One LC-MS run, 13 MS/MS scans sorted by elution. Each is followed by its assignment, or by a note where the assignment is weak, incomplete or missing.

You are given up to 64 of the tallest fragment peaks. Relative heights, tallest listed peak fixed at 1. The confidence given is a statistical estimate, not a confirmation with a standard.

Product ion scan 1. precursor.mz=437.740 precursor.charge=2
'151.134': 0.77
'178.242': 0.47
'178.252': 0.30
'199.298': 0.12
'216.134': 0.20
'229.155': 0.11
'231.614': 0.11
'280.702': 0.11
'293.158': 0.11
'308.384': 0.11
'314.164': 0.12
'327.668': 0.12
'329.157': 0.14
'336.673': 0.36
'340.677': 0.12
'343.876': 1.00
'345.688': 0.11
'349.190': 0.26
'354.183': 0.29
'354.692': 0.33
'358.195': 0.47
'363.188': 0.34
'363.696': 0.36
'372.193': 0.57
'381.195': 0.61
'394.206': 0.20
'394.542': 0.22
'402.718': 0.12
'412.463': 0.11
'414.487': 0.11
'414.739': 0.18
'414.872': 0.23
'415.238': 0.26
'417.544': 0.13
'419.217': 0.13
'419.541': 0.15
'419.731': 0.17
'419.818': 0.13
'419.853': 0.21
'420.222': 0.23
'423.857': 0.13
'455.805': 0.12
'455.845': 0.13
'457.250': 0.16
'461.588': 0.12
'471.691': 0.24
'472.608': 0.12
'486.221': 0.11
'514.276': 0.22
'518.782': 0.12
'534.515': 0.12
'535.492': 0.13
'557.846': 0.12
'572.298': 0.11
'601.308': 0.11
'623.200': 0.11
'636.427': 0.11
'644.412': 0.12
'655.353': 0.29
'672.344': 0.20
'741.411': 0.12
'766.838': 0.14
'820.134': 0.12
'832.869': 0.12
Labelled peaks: 329.157 b(3), 457.250 b(4), 514.276 b(5), 601.308 b(6), 672.344 b(7), 336.673 b(7)²⁺, 372.193 b(8)²⁺, 327.668 b(7)-H2O²⁺, 363.188 b(8)-H2O²⁺
Candidate: GRDKGSAAL
Match probability: 80%

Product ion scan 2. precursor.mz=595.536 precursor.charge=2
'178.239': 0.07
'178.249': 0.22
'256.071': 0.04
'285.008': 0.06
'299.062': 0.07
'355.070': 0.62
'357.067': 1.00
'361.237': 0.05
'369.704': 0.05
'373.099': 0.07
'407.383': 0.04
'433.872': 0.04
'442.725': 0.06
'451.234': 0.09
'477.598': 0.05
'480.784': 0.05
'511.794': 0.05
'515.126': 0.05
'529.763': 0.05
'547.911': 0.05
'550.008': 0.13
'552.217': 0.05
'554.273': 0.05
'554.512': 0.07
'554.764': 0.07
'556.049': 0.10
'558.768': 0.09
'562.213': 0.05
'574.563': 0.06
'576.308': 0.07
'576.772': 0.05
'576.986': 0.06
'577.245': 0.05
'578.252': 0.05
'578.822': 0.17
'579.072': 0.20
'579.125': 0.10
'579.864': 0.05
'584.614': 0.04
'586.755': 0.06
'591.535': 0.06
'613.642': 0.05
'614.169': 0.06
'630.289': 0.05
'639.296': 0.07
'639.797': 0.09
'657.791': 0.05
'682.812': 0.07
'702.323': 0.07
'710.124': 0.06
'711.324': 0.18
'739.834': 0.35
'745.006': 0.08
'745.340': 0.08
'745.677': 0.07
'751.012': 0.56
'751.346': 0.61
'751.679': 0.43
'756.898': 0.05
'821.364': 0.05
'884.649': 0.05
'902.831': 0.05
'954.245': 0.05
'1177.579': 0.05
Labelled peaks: none made
Candidate: no peptide assigned

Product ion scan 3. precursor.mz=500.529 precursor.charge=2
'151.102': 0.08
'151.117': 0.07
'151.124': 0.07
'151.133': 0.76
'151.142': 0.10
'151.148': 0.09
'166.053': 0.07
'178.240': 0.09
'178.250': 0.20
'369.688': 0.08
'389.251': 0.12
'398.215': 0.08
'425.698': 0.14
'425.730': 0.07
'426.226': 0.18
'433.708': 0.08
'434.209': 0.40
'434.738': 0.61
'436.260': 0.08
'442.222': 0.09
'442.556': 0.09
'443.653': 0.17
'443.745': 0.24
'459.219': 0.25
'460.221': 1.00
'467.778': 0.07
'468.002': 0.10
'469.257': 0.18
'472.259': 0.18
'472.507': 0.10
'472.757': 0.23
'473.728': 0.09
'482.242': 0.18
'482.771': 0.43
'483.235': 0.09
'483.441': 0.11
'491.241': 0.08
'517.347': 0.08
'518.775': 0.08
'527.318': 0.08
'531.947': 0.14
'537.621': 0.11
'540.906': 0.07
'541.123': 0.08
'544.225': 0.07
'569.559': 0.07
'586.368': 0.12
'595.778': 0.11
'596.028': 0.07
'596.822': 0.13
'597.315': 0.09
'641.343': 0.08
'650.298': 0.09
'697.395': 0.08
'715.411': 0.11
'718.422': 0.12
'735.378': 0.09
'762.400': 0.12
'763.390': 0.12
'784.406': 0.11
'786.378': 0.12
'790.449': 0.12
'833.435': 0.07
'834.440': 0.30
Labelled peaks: none made
Candidate: no confident match

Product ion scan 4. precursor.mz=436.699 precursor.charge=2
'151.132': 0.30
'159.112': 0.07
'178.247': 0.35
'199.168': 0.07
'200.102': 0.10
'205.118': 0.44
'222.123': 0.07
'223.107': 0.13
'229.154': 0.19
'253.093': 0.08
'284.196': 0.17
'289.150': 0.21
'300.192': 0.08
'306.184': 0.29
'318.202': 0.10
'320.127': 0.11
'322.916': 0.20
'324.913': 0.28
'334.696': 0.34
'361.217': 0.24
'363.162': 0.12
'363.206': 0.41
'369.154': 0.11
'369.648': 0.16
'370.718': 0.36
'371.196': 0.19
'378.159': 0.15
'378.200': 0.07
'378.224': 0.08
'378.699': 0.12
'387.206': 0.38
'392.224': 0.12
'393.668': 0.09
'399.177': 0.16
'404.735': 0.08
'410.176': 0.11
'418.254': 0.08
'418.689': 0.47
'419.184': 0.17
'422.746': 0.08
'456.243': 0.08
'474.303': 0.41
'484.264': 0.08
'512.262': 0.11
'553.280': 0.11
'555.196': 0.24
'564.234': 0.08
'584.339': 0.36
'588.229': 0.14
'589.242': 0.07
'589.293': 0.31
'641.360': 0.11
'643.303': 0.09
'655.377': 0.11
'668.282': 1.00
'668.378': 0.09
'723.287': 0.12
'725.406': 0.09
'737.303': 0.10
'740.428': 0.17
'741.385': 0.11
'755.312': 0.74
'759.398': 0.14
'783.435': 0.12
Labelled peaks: 205.118 y(2), 318.202 y(3), 253.093 b(2), 555.196 b(5), 668.282 b(6), 755.312 b(7), 378.159 b(7)²⁺, 300.192 y(3)-H2O, 737.303 b(7)-H2O, 369.154 b(7)-H2O²⁺, 369.648 b(7)-NH3²⁺
Candidate: DHNGMLSV
Match probability: 65%
Further peaks fit a co-eluting peptide: ALVSGGVAQA, charge 2, m/z 436.74; its peaks: 284.196 b(3), 289.150 y(3), 584.339 b(7), 589.293 y(7), 655.377 b(8), 783.435 b(9)

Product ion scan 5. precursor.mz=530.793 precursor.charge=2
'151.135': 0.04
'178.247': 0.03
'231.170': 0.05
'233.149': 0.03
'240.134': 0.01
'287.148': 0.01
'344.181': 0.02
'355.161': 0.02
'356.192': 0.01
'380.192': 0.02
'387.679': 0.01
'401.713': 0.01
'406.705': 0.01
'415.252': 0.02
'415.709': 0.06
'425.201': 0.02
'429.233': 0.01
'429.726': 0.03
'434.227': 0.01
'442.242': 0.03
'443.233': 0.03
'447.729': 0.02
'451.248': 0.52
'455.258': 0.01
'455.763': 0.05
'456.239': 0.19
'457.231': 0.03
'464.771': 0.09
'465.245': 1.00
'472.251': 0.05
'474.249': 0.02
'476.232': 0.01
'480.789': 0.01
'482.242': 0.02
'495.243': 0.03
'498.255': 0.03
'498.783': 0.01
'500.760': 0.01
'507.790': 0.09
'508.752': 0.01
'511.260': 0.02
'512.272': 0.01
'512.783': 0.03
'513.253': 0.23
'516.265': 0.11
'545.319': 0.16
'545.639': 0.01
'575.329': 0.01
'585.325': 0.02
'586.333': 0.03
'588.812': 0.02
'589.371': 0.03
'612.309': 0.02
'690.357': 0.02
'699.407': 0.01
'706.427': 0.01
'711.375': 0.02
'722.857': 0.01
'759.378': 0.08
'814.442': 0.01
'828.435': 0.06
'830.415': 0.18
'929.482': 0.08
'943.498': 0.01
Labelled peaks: 231.170 y(2), 706.427 y(6), 240.134 b(2), 355.161 b(3), 511.260 b(4), 612.309 b(5), 759.378 b(6), 380.192 b(6)²⁺, 830.415 b(7), 415.709 b(7)²⁺, 929.482 b(8), 465.245 b(8)²⁺, 406.705 b(7)-H2O²⁺, 456.239 b(8)-H2O²⁺
Candidate: (-17.03)-QKDRTFAVL
Match probability: 95%
Modified residues: cyclisation to pyroglutamate on the N-terminus
Theoretical neutral mass: 1059.5713 Da
Bond coverage: 7 of 8
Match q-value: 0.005
Organism: Homo sapiens

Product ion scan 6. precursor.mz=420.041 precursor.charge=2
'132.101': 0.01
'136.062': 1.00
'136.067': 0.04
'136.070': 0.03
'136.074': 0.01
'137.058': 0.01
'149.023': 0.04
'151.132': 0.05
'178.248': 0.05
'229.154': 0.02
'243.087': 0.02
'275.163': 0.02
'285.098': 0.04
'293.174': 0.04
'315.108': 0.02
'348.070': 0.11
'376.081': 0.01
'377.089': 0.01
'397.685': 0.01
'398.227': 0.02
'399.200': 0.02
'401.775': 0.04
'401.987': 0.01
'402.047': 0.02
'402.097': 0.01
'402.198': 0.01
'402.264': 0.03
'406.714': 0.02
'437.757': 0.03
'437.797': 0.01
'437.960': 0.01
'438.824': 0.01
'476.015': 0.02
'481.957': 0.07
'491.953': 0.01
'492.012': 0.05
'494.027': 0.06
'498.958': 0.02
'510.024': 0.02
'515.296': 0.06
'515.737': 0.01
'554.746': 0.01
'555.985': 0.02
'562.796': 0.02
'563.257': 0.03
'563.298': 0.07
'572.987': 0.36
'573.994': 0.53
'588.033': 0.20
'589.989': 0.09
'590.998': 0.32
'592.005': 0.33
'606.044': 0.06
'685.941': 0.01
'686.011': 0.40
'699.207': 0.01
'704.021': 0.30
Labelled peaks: none made
Candidate: unidentified

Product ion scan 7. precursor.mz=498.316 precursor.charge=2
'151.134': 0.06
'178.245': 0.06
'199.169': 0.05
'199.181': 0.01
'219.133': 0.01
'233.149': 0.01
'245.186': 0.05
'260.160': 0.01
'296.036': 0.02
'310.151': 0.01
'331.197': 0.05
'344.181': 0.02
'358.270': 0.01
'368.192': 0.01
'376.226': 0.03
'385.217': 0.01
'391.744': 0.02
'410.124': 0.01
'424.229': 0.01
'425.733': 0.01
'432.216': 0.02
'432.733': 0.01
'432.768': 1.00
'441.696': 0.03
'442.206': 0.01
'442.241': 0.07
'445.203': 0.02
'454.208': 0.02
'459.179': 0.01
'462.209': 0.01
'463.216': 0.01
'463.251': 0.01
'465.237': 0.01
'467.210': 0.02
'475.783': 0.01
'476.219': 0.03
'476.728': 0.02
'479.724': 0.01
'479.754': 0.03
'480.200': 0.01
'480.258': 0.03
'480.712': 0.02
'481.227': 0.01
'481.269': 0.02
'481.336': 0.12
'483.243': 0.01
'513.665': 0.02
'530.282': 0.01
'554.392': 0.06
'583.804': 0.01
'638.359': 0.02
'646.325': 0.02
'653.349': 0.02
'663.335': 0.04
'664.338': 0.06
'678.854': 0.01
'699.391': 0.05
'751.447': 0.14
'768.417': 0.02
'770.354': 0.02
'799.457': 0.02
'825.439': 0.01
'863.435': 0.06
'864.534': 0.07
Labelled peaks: 245.186 y(2), 358.270 y(3), 554.392 y(5), 442.241 b(4), 638.359 b(6), 751.447 b(7), 376.226 b(7)²⁺, 864.534 b(8), 432.768 b(8)²⁺, 424.229 b(4)-H2O
Candidate: DRAVPVLII
Match probability: 85%
Modified residues: none
Theoretical neutral mass: 994.6175 Da
Bond coverage: 4 of 8
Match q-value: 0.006
Organism: Homo sapiens

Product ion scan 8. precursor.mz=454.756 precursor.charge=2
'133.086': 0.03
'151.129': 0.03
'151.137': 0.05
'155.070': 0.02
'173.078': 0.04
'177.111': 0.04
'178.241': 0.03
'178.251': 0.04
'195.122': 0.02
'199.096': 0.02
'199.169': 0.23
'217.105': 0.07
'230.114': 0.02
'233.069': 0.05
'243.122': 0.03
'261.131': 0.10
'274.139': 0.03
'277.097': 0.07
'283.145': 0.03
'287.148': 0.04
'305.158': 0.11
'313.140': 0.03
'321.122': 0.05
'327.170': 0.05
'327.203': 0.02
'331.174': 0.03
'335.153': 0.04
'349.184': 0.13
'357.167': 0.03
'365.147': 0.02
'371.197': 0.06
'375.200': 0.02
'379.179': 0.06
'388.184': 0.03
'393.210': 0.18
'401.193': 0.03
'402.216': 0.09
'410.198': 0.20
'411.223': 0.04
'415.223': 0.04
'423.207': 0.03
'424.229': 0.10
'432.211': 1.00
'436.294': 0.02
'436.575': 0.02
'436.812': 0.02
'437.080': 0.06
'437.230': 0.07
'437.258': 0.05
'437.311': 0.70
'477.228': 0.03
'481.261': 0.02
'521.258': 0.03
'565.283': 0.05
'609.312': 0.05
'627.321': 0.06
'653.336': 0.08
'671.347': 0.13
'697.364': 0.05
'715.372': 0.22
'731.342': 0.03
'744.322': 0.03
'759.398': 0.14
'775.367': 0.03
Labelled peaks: none made
Candidate: unassigned

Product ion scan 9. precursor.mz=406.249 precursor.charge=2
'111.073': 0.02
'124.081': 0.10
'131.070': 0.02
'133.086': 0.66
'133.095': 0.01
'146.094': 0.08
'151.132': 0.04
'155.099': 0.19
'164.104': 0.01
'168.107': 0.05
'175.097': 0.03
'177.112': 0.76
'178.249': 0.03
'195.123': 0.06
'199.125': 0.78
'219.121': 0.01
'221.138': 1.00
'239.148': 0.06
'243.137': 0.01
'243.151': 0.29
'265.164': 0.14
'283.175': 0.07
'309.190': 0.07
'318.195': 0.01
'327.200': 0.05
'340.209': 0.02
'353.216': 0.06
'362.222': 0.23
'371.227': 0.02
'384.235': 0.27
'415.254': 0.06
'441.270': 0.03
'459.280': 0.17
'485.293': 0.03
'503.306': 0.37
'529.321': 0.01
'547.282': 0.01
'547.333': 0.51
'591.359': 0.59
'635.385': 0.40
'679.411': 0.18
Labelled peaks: none made
Candidate: not identified

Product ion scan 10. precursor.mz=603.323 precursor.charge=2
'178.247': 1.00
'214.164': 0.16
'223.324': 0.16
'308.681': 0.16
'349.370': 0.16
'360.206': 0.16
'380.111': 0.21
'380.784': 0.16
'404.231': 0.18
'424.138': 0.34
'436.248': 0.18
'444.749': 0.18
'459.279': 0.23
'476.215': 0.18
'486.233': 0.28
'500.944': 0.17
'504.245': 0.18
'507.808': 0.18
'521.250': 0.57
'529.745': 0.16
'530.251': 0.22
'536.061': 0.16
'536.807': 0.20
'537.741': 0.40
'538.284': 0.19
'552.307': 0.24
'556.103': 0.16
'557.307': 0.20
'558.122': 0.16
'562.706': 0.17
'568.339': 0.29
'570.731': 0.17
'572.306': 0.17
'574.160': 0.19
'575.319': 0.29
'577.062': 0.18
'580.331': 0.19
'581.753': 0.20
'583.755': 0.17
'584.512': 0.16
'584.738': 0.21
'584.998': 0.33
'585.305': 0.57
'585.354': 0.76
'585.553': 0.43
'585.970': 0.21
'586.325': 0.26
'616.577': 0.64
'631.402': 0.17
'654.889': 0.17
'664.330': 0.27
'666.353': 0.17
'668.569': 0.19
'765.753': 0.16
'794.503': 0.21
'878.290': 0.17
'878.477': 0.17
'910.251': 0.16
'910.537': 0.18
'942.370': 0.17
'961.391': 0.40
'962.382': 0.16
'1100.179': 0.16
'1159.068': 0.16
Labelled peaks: none made
Candidate: unknown

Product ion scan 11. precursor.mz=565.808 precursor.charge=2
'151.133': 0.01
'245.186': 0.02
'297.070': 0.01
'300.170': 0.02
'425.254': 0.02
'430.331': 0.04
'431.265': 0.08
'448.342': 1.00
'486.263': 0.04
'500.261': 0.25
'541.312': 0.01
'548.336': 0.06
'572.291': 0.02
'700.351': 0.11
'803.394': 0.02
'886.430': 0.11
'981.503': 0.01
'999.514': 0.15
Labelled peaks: 245.186 y(2), 431.265 y(3), 572.291 b(5), 700.351 b(6), 886.430 b(7), 999.514 b(8), 541.312 y(4)-H2O, 981.503 b(8)-H2O
Candidate: LEDTLQWLI
Match probability: 90%
Modified residues: none
Theoretical neutral mass: 1129.6019 Da
Bond coverage: 4 of 8
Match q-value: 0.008
Organism: Homo sapiens

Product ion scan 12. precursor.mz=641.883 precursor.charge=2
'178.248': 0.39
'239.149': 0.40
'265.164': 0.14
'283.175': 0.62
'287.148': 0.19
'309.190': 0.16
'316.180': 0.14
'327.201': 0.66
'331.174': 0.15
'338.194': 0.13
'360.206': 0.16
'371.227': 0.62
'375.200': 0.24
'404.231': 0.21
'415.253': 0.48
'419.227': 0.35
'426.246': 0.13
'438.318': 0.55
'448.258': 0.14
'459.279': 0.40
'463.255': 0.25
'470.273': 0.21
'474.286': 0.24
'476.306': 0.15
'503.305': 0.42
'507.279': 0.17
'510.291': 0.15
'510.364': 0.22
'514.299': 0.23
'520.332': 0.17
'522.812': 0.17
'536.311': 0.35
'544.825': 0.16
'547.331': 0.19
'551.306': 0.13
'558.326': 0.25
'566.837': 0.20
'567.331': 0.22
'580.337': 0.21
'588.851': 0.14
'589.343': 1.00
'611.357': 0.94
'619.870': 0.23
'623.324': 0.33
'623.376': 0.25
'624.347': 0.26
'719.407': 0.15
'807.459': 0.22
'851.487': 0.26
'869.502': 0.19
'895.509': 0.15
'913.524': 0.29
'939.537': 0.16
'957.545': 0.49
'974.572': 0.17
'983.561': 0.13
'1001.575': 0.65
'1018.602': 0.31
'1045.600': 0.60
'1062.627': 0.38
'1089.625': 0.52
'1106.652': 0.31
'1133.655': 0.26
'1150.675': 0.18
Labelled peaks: none made
Candidate: no reliable match

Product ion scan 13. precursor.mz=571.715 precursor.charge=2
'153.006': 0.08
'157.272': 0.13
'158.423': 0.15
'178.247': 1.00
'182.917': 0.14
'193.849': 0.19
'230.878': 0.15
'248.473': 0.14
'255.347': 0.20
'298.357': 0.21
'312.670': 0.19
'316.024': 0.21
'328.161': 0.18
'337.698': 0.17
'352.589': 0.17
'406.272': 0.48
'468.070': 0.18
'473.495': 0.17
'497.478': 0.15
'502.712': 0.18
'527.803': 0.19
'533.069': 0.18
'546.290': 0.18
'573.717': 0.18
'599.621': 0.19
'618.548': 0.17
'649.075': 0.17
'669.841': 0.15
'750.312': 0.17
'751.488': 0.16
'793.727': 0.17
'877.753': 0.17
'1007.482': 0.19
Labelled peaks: none made
Candidate: no reliable match

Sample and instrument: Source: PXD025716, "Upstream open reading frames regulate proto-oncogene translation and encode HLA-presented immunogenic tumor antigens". The material is from Homo sapiens. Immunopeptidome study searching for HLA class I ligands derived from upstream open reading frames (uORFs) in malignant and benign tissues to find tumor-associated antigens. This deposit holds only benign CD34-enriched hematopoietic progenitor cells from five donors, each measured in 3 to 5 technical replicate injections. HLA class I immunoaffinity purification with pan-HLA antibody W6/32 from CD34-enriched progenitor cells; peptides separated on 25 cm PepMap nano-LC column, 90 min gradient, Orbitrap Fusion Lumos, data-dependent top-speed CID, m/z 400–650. Sample conditions: material: CD34-enriched hematopoietic progenitor cells from mobilized blood; clinical group: benign (no hematological malignancy); extract: HLA class I peptides (W6/32 immunoaffinity); method: nano-LC-MS/MS, Orbitrap Fusion Lumos, CID, positive. No enzymatic digestion preceded the measurement of these peptides. Fragmented using CID.